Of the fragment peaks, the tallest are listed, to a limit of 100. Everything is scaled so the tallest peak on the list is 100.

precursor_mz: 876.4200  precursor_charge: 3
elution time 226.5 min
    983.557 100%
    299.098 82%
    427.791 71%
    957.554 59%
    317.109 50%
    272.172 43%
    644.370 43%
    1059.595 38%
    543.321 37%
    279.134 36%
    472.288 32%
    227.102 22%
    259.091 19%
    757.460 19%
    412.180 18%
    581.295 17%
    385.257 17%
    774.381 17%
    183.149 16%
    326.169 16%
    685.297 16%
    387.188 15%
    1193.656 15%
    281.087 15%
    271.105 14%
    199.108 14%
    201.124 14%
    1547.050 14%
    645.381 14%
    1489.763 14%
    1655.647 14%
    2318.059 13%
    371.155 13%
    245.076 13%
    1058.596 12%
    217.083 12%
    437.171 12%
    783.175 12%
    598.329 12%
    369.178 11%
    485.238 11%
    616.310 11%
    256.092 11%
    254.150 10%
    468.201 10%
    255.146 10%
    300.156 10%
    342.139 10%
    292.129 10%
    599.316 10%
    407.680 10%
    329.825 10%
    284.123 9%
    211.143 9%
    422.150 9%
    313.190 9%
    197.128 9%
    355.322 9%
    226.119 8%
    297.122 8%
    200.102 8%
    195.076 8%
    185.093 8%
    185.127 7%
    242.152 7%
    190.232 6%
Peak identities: y(9) (983.557); y(2) (272.172); y(6) (644.370); y(5) (543.321); y(4) (472.288); y(7) (757.460); b(6)-NH3 (581.295); y(3) (385.257); b(6) (598.329); b(5) (485.238); b(5)-NH3 (468.201); y(2)-NH3 (255.146); b(3)-H2O (297.122); b(2) (200.102)
Match: QADVALLEETADEEEPELTASLPR as its M+1 isotope
Conf.: 90%
Elemental formula: C111H180N28O45; Monoisotopic mass: 2625.2657 Da; Share of listed intensity explained: 29%; Bond coverage: 10 of 23; Species: Homo sapiens; Stretches of unproven order: Q1-A2, D3-A5, L7-E15, P16-E17, P23-R24

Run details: Organism(s): Homo sapiens. The sample: material: eutopic endometrial stromal cells; method: SILAC spike-in standard, Q Exactive LC-MS/MS. Proteins were proteolysed with trypsin. The fragmentation method was HCD.